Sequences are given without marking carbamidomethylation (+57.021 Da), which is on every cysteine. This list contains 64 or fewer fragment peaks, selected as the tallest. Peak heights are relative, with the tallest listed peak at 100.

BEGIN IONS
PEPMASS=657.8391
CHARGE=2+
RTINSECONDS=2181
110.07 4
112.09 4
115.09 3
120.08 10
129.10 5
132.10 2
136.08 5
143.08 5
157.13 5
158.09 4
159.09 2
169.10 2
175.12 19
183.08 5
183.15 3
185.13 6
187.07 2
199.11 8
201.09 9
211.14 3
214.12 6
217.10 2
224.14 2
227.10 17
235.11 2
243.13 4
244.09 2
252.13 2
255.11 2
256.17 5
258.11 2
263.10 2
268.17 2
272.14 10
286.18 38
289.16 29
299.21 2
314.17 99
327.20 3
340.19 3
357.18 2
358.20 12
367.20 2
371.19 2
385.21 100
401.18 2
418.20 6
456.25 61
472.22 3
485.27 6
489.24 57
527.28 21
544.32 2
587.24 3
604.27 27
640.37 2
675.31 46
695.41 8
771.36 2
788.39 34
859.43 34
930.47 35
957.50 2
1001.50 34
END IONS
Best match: [Formyl]-TAIAAALADAENR
P(correct): 90%
Also possible: nothing close
PTMs: formylation on the N-terminus | Formula: C54H91N17O21 | Calculated monoisotopic mass: 1313.6575 Da | Precursor error: +4.6 ppm | Matched intensity: 86% | Source protein: OmpA-like domain-containing protein (NITMOv2_2507, A0A0K2GD97) | Precursor neutral mass: 1313.664 Da | Order not shown by the fragments: T1-A2
Marked peaks:
175.12: y1
289.16: y2
418.20: y3
489.24: y4
604.27: y5
675.31: y6
788.39: y7
859.43: y8
930.47: y9
1001.50: y10
201.09: b2
314.17: b3
385.21: b4
456.25: b5
527.28: b6
640.37: b7
158.09: y1-NH3
272.14: y2-NH3
401.18: y3-NH3
472.22: y4-NH3
587.24: y5-NH3
771.36: y7-NH3
183.08: b2-H2O
367.20: b4-H2O
286.18: a3
115.09: int. AA-CO
143.08: int. AA
157.13: int. AI-CO
185.13: int. AI
187.07: int. AD
214.12: int. AAA
244.09: int. EN
256.17: int. AIA
258.11: int. ADA
327.20: int. AIAA
371.19: int. ALAD
112.09: imm. R-NH3

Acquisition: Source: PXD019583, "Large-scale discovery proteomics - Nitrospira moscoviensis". Source organism: Nitrospira moscoviensis. Recorded for this sample: strain: M-1; genome: NZ_CP011801.1; material: cells; medium: NOB mineral salts medium with nitrite; setting: membrane bioreactor, steady state; extract: membrane protein fraction (DDM solubilised). Enzymatic digestion was performed using trypsin. The peptides were measured on Q Exactive.